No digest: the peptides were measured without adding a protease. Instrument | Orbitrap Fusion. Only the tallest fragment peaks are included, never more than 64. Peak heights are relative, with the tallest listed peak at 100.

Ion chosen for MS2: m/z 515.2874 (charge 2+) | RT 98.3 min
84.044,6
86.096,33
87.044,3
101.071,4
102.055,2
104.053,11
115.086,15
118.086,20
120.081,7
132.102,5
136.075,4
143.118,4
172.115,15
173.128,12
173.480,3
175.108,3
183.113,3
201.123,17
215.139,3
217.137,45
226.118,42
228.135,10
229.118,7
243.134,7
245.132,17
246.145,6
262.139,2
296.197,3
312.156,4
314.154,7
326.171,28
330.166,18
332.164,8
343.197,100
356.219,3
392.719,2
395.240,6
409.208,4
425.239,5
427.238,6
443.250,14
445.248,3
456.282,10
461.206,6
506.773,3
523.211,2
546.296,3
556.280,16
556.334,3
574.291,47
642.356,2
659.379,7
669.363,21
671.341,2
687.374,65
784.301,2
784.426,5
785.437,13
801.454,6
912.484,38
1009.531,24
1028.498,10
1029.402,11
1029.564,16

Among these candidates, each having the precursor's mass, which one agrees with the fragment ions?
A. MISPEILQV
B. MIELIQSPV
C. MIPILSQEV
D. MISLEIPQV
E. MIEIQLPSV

D: MISLEIPQV.

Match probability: 0.99
Peak identities:
* 343.197 = y3
* 687.374 = b6
* 574.291 = b5
* 217.137 = a2
* 226.118 = internal-PQ
* 912.484 = b8
* 86.096 = L/I immonium
* 326.171 = y3-NH3
* 669.363 = b6-H2O
* 118.086 = y1
* 330.166 = internal-SLE
* 201.123 = internal-IS
* 245.132 = b2
* 556.280 = b5-H2O
* 1029.564 = prec
* 443.250 = internal-ISLE
* 785.437 = y7
* 173.128 = internal-IS-CO
* 104.053 = M immonium
* 228.135 = y2-H2O
* 456.282 = y4
* 332.164 = b3
* 659.379 = a6
* 314.154 = b3-H2O
* 243.134 = internal-LE
* 229.118 = y2-NH3
* 84.044 = E-H2O immonium
* 427.238 = b4-H2O
* 246.145 = y2
* 784.426 = b7
* 101.071 = Q immonium
* 312.156 = internal-SLE-H2O
* 546.296 = a5
* 506.773 = prec-NH3++
* 183.113 = internal-IS-H2O
* 445.248 = b4
* 215.139 = internal-LE-CO
* 356.219 = internal-LEI
* 102.055 = E immonium